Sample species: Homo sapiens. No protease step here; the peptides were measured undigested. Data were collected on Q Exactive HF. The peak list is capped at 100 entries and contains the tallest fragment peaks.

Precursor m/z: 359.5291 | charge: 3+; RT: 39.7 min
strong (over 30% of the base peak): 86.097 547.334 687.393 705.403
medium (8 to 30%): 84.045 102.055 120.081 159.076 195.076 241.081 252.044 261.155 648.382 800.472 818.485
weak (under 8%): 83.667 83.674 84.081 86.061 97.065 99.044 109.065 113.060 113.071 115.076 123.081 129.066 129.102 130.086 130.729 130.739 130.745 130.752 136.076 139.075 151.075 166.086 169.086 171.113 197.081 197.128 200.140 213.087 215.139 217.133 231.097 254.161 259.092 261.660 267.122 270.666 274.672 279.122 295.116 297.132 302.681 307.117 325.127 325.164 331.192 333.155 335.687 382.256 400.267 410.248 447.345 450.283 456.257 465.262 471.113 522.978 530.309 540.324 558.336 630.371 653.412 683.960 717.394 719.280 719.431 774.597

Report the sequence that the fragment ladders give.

From precursor m/z 359.5291 and charge 3+, the neutral mass comes to 1075.565 Da.

y series | from C-terminus | start H2O + H+ (19.018):
y1 166.086: +147.068 = F
y3 450.283: +284.197 = maybe K + R; order not shown
y4 547.334: +97.051 = P
y5 648.382: +101.048 = T
y6 705.403: +57.021 = G
y7 818.485: +113.082 = L/I
Between the last y ion and the whole peptide (MH+): 258.09 = perhaps E + E

Partial sequence: {258.09}LGTP{284.197}F. L = Leu or Ile.

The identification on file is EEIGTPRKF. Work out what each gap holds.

The gap of 258.09 is EE, calculated 258.085.
The gap of 284.197 is RK, calculated 284.196.
The peptide's calculated mass is 1075.566 Da.

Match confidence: 99%
Peak assignments: 84.045 is immonium E-H2O; 84.081 is immonium K-NH3; 86.097 is immonium L/I; 102.055 is a1; 120.081 is immonium F; 159.076 is GT internal; 166.086 is y1; 171.113 is IG internal; 217.133 is y3-NH3(2+); 231.097 is a2; 241.081 is b2-H2O; 254.161 is PR internal; 259.092 is b2; 382.256 is PRK internal; 450.283 is y3; 465.262 is y8-H2O(2+); 530.309 is y4-NH3; 547.334 is y4; 630.371 is y5-H2O; 648.382 is y5; 687.393 is y6-H2O; 705.403 is y6; 800.472 is y7-H2O; 818.485 is y7